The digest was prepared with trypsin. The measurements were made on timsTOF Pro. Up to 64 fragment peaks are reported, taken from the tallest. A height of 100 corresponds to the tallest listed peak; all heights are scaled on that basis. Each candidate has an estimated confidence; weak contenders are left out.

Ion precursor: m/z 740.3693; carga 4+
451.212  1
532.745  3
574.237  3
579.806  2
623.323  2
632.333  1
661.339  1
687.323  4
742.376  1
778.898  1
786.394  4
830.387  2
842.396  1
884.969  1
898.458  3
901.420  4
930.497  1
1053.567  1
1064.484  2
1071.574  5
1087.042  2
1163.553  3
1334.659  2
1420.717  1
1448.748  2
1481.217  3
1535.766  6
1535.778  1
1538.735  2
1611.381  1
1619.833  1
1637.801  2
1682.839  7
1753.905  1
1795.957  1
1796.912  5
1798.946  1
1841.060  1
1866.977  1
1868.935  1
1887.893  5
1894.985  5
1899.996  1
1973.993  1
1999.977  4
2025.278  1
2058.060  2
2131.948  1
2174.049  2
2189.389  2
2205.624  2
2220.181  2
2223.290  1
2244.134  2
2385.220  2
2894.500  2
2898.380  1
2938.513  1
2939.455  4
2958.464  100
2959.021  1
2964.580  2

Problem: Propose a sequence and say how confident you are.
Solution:
1. RPWFAGDKLSYVDFLVYDVLDM[+15.9949]HR | 99%

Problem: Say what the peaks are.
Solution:
ion	m/z
y4	574.237
y5	687.323
y6	786.394
y7	901.420
y7(2+)	451.212
y8	1064.484
y8(2+)	532.745
y9	1163.553
y12	1538.735
y13	1637.801
y15	1887.893
b7	830.387
b9	1071.574
b10(2+)	579.806
b11(2+)	661.339
b13	1535.766
b14	1682.839
b15(2+)	898.458
b16	1894.985
b16(3+)	632.333
b17	2058.060
b18(2+)	1087.042
b20	2385.220
y5-64	623.323
b9-18	1053.567
p	2958.464

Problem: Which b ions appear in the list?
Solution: b7, b9, b10, b11, b13, b14, b15, b16, b17, b18 and b20.